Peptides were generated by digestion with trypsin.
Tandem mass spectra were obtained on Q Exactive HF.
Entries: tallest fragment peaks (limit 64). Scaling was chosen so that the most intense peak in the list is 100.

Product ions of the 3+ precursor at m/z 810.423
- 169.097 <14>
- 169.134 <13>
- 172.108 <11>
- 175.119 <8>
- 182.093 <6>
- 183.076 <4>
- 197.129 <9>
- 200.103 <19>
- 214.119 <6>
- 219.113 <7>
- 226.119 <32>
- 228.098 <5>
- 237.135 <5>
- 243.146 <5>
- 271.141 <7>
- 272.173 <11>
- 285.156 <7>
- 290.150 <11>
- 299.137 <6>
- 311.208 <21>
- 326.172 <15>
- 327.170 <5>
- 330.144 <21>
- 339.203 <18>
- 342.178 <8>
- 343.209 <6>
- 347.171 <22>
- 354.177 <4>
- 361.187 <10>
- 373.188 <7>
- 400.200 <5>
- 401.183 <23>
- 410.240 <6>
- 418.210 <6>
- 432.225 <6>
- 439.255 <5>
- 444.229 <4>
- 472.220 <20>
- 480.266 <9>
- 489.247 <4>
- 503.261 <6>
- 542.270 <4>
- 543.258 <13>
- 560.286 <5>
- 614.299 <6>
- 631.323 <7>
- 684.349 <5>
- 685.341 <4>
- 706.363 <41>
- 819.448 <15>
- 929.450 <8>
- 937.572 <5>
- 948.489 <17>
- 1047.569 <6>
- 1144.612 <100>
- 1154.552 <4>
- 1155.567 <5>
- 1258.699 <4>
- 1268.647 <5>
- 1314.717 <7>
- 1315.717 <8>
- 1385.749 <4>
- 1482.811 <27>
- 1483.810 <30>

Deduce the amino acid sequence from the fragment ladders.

The neutral mass calculated from the precursor m/z 810.423 and charge 3+ is 2428.247 Da.

y series, reading in from the C-terminus, initial value water plus a proton (19.018):
y1 175.119: +156.101 = R
y2 272.173: +97.054 = P
y3 343.209: +71.036 = A
y4 480.266: +137.057 = H
y6 706.363: +226.097 = perhaps E + P (order unknown)
y7 819.448: +113.085 = L/I
y8 948.489: +129.041 = E
y9 1047.569: +99.080 = V
y10 1144.612: +97.043 = P
y12 1314.717: +170.105 = perhaps A + V, or G + L/I (order unknown)
y13 1385.749: +71.032 = A
y14 1482.811: +97.062 = P
The last y ion falls 946.44 short of MH+, which corresponds to a gap, left open

b-ion series, N-terminus onward, starting at 1.007 (a proton):
b2 200.103: +199.096 = perhaps A + Q (order unknown)
b3 347.171: +147.068 = F
b4 418.210: +71.039 = A
b5 489.247: +71.037 = A
b6 560.286: +71.039 = A
b7 631.323: +71.037 = A

Between the cleavages of b 631.323 and y 1482.811, by the precursor mass: 316.13 = perhaps C(+57.02) + R (order unknown)

From these steps alone: {199.096}FAAAA{316.13}PA{170.105}PVEL{226.097}HAPR. Any L could be I.

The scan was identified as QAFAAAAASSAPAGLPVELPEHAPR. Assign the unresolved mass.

- QA: calculated 199.096, observed 199.096
- ASSA: calculated 316.138, observed 316.13
- GL: calculated 170.106, observed 170.105
- PE: calculated 226.095, observed 226.097
Its calculated mass is 2428.250 Da, and the precursor gives 2428.247.

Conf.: confident
Fragment matches:
m/z 169.10: AP internal
m/z 169.13: PV-CO internal
m/z 172.11: y3++
m/z 175.12: y1+
m/z 182.09: b2-H2O+
m/z 183.08: b2-NH3+
m/z 197.13: PV internal
m/z 200.10: b2+
m/z 214.12: AAA internal
m/z 219.11: AF internal
m/z 226.12: PAG internal
m/z 272.17: y2+
m/z 285.16: AAAA internal
m/z 290.15: AFA internal
m/z 326.17: PVE internal
m/z 330.14: b3-NH3+
m/z 339.20: PAGL internal
m/z 343.21: y3+
m/z 347.17: b3+
m/z 361.19: AFAA internal
m/z 400.20: b4-H2O+
m/z 401.18: b4-NH3+
m/z 418.21: b4+
m/z 439.26: LPVE internal
m/z 472.22: b5-NH3+
m/z 480.27: y4+
m/z 489.25: b5+
m/z 542.27: b6-H2O+
m/z 543.26: b6-NH3+
m/z 560.29: b6+
m/z 614.30: b7-NH3+
m/z 631.32: b7+
m/z 684.35: b8-H2O+
m/z 706.36: y6+
m/z 819.45: y7+
m/z 929.45: b11-H2O+
m/z 948.49: y8+
m/z 1047.57: y9+
m/z 1144.61: y10+
m/z 1154.55: b14-H2O+
m/z 1314.72: y12+
m/z 1315.72: y12+ 13C
m/z 1385.75: y13+
m/z 1482.81: y14+
m/z 1483.81: y14+ 13C